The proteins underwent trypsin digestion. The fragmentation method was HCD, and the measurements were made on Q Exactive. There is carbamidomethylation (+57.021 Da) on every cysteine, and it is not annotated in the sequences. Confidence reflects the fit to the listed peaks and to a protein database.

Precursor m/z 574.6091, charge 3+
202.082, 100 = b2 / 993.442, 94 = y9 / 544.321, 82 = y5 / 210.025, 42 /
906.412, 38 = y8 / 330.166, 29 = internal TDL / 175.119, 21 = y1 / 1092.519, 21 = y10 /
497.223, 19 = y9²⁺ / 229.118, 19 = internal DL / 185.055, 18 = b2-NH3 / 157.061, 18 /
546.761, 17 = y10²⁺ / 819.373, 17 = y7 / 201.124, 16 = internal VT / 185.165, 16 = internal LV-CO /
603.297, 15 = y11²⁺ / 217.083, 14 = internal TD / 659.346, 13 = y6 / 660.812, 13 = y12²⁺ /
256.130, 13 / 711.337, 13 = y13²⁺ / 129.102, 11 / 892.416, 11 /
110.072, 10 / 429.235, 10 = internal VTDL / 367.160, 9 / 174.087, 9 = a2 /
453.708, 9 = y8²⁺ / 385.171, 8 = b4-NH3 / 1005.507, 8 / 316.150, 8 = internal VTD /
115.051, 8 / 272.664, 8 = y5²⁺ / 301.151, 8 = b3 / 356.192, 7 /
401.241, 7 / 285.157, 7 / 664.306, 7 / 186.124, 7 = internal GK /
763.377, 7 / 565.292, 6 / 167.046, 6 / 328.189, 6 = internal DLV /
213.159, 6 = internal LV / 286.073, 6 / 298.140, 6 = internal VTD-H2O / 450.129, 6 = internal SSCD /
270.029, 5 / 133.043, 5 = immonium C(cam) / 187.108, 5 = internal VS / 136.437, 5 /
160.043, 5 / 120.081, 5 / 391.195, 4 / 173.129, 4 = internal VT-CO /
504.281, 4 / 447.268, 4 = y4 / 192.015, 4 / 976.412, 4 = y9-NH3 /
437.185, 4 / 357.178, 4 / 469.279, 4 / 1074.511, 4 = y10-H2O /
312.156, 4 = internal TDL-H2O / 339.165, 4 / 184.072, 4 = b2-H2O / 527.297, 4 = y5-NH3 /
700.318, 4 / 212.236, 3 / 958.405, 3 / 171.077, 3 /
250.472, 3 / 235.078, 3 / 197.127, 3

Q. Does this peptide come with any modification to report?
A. No, none to report.

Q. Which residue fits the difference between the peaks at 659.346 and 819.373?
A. Observed difference: 160.027. Matching residue: cysteine (C) with carbamidomethylation. Residue mass: 160.031.

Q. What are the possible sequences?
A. SNVTDLVSSCDPSGKR
Conf.: 0.99
Other possibilities: n/a